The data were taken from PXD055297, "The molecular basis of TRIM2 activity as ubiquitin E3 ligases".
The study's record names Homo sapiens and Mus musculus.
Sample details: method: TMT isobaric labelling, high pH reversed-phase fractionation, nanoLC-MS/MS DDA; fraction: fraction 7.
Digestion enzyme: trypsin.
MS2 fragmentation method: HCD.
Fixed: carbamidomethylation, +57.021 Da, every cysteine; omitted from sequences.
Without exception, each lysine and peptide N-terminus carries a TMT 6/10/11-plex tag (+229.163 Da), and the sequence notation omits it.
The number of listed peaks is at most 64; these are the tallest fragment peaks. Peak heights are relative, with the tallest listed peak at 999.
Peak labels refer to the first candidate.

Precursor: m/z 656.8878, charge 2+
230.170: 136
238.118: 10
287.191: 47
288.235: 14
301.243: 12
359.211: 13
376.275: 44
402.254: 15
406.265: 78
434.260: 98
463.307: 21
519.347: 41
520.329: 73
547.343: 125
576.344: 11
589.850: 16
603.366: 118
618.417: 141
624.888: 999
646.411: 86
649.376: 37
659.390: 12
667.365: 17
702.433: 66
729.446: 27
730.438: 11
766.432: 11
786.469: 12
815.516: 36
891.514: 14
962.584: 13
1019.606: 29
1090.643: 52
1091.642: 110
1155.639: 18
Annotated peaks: 376.275 = y1+, 463.307 = y2+, 520.329 = y3+, 667.365 = y4+, 766.432 = y5+, 287.191 = b1+, 434.260 = b2+, 547.343 = b3+, 646.411 = b4+, 603.366 = y4-CH4SO+, 702.433 = y5-CH4SO+, 815.516 = y6-CH4SO+, 962.584 = y7-CH4SO+, 729.446 = b5-CH4SO+, 786.469 = b6-CH4SO+, 406.265 = a2+, 519.347 = a3+, 618.417 = a4+, 624.888 = precursor-CH4SO++, 230.170 = cleaved tag
Possible identities:
- GFLVM[Oxidation]GSK - 0.99
Modified residues: oxidation on M5
Formula: C54[13C]8H103N11[15N]2O15S
Calculated mass: 1311.7626 Da
Precursor error: -1.2 ppm
Explained intensity: 85%
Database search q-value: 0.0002
Order not shown by the fragments: none